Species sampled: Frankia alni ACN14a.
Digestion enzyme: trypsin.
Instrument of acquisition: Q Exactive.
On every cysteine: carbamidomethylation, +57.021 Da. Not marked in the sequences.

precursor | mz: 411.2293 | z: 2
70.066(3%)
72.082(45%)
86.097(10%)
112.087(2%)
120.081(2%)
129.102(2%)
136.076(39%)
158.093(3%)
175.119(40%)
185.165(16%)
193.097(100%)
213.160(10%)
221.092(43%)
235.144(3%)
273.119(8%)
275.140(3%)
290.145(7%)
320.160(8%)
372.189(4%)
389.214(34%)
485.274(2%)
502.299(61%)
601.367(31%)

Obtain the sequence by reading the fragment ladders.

For the precursor at m/z 411.2293 in charge state 2+, the neutral mass is 820.444 Da.

We read the y series from the C-terminus, starting from water plus a proton (19.018):
y1 175.119: +156.101 = R
y2 290.145: +115.026 = D
y3 389.214: +99.069 = V
y4 502.299: +113.085 = L/I
y5 601.367: +99.068 = V
From: last y ion; to: whole peptide (MH+); difference: 220.08 = maybe G + Y; order not shown

In the b series, reading runs from the N-terminus and begins at a proton (1.007):
b2 221.092: +220.085 = maybe G + Y; order not shown
b3 320.160: +99.068 = V

Combined: [gap 220.085]VLVDR. These steps give only the mass of each gap. Leu and Ile weigh the same, so both are written L.

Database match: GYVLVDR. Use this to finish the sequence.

The gap of 220.085 is GY, calculated 220.085.
Whole peptide: calculated 820.444 Da, measured 820.444.

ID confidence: confident
Annotation: 175.119 y1; 290.145 y2; 389.214 y3; 502.299 y4; 601.367 y5; 221.092 b2; 320.160 b3; 158.093 y1-NH3; 273.119 y2-NH3; 372.189 y3-NH3; 485.274 y4-NH3; 193.097 a2; 185.165 internal VL-CO; 213.160 internal VL; 72.082 immonium V; 86.097 immonium L/I; 112.087 immonium R-NH3; 136.076 immonium Y